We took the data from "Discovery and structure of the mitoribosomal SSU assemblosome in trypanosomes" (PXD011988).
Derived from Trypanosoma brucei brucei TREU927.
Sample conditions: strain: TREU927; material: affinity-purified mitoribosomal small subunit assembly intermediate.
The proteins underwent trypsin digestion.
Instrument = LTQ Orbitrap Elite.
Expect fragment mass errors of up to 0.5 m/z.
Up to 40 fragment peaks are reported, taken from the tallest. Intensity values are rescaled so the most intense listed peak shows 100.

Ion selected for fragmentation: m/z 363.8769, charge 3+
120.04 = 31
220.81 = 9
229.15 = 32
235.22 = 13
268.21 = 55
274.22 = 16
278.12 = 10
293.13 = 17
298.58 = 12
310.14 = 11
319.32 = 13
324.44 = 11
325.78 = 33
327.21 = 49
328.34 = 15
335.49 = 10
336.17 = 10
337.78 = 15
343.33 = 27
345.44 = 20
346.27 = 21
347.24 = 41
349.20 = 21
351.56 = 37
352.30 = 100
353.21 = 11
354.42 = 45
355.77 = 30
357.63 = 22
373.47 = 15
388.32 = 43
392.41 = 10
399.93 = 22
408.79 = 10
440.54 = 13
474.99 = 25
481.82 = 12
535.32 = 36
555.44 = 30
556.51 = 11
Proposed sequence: RAVLDFNVR
Conf.: 99%
Could also be: none found
PTMs: none; Formula: C48H80N16O13; Error: -0.2 ppm; Explained intensity: 41%; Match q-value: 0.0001; Residues whose order the peaks leave open: R1-V3, V8-R9
Peak identities:
120.04 = 31 (imm F)
220.81 = 9 (b4^2)
229.15 = 32 (unknown)
235.22 = 13 (unknown)
268.21 = 55 (y4^2)
274.22 = 16 (y2)
278.12 = 10 (b5^2)
293.13 = 17 (unknown)
298.58 = 12 (unknown)
310.14 = 11 (unknown)
319.32 = 13 (unknown)
324.44 = 11 (unknown)
325.78 = 33 (y5^2)
327.21 = 49 (b3)
328.34 = 15 (unknown)
335.49 = 10 (unknown)
336.17 = 10 (unknown)
337.78 = 15 (unknown)
343.33 = 27 (unknown)
345.44 = 20 (unknown)
346.27 = 21 (unknown)
347.24 = 41 (unknown)
349.20 = 21 (unknown)
351.56 = 37 (b6^2)
352.30 = 100 (unknown)
353.21 = 11 (unknown)
354.42 = 45 (unknown)
355.77 = 30 (unknown)
357.63 = 22 (unknown)
373.47 = 15 (unknown)
388.32 = 43 (y3)
392.41 = 10 (unknown)
399.93 = 22 (b7-H2O^2)
408.79 = 10 (b7^2)
440.54 = 13 (unknown)
474.99 = 25 (unknown)
481.82 = 12 (unknown)
535.32 = 36 (y4)
555.44 = 30 (b5)
556.51 = 11 (b5 M+1)